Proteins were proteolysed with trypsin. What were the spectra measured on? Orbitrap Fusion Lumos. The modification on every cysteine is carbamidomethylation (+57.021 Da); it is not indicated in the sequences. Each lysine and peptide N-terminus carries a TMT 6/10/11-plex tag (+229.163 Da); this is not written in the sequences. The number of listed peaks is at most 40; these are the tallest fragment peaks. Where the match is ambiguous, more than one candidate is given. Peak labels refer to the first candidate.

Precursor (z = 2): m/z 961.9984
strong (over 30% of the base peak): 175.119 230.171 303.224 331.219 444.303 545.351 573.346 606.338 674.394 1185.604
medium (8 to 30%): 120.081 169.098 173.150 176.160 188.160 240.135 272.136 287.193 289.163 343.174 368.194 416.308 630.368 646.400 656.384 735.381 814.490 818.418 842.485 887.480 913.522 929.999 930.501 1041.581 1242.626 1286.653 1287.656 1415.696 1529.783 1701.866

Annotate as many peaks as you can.
| m/z | ion |
|---|---|
| 175.119 | y(1) |
| 289.163 | y(2) |
| 606.338 | y(5) |
| 735.381 | y(6) |
| 331.219 | b(1) |
| 444.303 | b(2) |
| 573.346 | b(3) |
| 674.394 | b(4) |
| 842.485 | b(6) |
| 913.522 | b(7) |
| 1041.581 | b(8) |
| 272.136 | y(2)-NH3 |
| 818.418 | y(7)-CH4SO |
| 1185.604 | y(11)-CH4SO |
| 1286.653 | y(12)-CH4SO |
| 1415.696 | y(13)-CH4SO |
| 656.384 | b(4)-H2O |
| 303.224 | a(1) |
| 416.308 | a(2) |
| 545.351 | a(3) |
| 646.400 | a(4) |
| 814.490 | a(6) |
| 929.999 | parent-CH4SO²⁺ |
| 169.098 | int. PA |
| 240.135 | int. PAA |
| 368.194 | int. PAAQ |
| 120.081 | F immonium |
| 230.171 | tag ion |
| 930.501 | parent-CH4SO²⁺ M+1 |
| 1287.656 | y(12)-CH4SO M+1 |

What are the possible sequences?
TLETPAAQM[+15.9949]EGFLNR (confident, 99%)

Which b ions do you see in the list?
b1, b2, b3, b4, b6, b7 and b8.

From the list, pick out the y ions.
y1, y2, y5 and y6.

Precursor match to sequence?
Expected m/z 961.9958; deviation +2.7 ppm.